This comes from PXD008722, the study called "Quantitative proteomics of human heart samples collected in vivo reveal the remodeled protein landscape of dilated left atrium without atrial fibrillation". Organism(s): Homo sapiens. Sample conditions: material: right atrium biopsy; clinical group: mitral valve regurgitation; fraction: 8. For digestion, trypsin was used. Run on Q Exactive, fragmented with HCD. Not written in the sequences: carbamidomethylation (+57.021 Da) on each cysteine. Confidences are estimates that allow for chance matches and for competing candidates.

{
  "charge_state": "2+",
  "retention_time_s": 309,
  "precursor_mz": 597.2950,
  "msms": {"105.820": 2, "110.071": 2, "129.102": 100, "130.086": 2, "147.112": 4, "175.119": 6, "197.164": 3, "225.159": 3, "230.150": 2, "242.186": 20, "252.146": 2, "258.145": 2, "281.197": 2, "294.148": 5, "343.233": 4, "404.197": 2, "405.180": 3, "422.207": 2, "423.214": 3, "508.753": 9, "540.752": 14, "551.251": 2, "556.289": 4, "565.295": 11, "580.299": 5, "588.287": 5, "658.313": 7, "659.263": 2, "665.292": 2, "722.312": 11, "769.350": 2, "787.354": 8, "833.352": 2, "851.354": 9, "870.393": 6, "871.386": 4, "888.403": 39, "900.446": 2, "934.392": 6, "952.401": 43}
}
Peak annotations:
147.112	y1 +K
294.148	y2 +M(ox)
422.207	y3 +Q
551.251	y4 +E
665.292	y5 +N
722.312	y6 +G
851.354	y7 +E
952.401	y8 +T
540.752	y9 2+ +K
242.186	b2 +LK
343.233	b3 +T
900.446	b8
129.102	y1-H2O
130.086	y1-NH3
230.150	y2-CH4SO
404.197	y3-H2O
405.180	y3-NH3
658.313	y6-CH4SO
787.354	y7-CH4SO
833.352	y7-H2O
888.403	y8-CH4SO
934.392	y8-H2O
508.753	y9-CH4SO 2+
225.159	b2-NH3
565.295	prec-CH4SO 2+
588.287	prec-H2O 2+
Interpretation: LKTEGNEQM(ox)K 99%
Mass error: -0.3 ppm
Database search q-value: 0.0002
Source protein: Small glutamine-rich tetratricopeptide repeat-containing protein alpha (SGTA, O43765)
Position in protein: 94-103
Protein's organism: Homo sapiens
Order taken from the database: none